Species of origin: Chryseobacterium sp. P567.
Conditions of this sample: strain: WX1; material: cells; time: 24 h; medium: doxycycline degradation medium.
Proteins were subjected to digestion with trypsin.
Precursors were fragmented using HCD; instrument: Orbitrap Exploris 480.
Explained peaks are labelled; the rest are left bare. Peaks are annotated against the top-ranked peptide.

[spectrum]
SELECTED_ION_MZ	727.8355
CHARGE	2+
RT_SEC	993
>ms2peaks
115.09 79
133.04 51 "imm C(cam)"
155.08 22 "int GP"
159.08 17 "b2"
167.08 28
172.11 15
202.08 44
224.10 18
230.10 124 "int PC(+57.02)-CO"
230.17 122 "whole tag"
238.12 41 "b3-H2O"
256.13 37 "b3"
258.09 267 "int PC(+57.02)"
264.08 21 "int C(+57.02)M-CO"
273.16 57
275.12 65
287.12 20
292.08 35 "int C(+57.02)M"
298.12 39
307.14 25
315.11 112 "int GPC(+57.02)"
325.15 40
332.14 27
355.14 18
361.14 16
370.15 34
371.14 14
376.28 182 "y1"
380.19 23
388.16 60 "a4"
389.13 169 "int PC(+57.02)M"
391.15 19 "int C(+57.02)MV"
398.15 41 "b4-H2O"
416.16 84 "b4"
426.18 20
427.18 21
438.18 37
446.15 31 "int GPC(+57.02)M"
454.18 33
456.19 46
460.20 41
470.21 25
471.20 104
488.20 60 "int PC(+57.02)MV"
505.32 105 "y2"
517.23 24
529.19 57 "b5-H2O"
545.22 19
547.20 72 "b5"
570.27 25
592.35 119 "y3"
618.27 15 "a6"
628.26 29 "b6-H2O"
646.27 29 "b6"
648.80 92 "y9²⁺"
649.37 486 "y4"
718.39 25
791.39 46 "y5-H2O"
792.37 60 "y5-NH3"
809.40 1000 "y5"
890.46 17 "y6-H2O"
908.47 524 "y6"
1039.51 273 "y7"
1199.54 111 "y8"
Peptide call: TGPC(+57.02)MVC(+57.02)GSEK(+229.16) - 99%
Modified residues: carbamidomethylation on C4, carbamidomethylation on C7 and a TMT 6/10/11-plex tag on K11
Elemental formula: C55[13C]4H100N15[15N]O20S3
Calculated mass: 1453.6566 Da
Error: -0.1 ppm
Share of listed intensity explained: 82%
Precursor neutral mass: 1453.656 Da
Order not shown by the fragments: T1-G2